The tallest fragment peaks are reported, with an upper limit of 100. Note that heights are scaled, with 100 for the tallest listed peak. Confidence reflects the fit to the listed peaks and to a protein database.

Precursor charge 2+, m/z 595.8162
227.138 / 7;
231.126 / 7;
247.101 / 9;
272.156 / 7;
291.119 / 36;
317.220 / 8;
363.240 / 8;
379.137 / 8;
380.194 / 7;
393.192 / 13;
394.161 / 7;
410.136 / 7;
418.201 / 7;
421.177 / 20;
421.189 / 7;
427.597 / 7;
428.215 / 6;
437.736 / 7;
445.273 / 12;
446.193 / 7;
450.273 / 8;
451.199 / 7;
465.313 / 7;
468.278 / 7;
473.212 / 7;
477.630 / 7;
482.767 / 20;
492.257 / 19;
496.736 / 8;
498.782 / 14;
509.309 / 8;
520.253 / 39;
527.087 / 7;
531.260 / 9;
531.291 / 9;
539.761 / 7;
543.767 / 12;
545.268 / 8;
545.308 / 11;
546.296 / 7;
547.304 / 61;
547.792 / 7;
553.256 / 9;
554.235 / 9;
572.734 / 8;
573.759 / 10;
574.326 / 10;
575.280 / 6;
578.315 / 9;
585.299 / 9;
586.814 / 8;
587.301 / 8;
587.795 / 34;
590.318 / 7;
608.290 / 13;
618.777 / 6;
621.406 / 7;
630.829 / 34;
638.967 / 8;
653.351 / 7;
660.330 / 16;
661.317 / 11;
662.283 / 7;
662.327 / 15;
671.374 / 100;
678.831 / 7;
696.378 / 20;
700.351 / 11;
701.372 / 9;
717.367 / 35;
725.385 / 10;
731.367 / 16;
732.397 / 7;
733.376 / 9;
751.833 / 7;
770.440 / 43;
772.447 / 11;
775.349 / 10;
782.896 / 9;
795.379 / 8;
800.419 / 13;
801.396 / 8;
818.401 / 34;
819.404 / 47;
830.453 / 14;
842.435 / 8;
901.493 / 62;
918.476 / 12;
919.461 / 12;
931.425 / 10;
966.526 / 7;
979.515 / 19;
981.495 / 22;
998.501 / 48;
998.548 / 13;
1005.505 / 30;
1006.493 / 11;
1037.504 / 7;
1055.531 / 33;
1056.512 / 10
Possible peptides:
  PEGHVPEGAGLK	almost certain
Modified residues: none
Error: +7.3 ppm
Intensity explained: 22%
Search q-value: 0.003
Taxon: Homo sapiens
Labelled peaks:
* 317.220 = y3
* 393.192 = a4
* 421.177 = b4
* 445.273 = y5
* 482.767 = y10++
* 492.257 = a5
* 520.253 = b5
* 574.326 = y6
* 586.814 = parent-H2O++
* 587.301 = parent-NH3++
* 653.351 = y7-H2O
* 671.374 = y7
* 770.440 = y8
* 931.425 = b10

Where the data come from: Organism of origin: Homo sapiens. Protease for the digest: trypsin. Spectrometer: timsTOF Pro.